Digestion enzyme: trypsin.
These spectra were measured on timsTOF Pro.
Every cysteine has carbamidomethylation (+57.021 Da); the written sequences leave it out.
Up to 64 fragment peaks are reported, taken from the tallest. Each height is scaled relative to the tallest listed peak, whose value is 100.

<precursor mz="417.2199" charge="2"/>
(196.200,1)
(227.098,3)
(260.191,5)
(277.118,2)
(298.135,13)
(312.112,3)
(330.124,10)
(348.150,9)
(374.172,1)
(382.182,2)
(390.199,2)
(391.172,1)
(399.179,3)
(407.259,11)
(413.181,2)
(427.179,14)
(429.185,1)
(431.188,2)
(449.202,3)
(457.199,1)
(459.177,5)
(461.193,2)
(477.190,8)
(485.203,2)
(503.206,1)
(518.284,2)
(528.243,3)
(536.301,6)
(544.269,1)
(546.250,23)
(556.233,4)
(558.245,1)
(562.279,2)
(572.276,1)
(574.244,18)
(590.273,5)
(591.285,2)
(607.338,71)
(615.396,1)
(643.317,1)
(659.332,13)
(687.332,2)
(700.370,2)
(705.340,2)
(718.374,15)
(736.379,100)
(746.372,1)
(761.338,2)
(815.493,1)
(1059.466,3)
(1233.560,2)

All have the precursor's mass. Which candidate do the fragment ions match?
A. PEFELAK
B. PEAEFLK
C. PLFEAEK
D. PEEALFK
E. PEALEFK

Option: B; peptide: PEAEFLK.

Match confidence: firm
Identified fragments: 227.098 (b2); 260.191 (y2); 298.135 (b3); 330.124 (internal-EAE); 348.150 (internal-AEF); 390.199 (internal-EFL); 407.259 (y3); 427.179 (b4); 477.190 (internal-EAEF); 518.284 (y4-H2O); 536.301 (y4); 546.250 (a5); 556.233 (b5-H2O); 574.244 (b5); 607.338 (y5); 659.332 (a6); 687.332 (b6); 718.374 (y6-H2O); 736.379 (y6)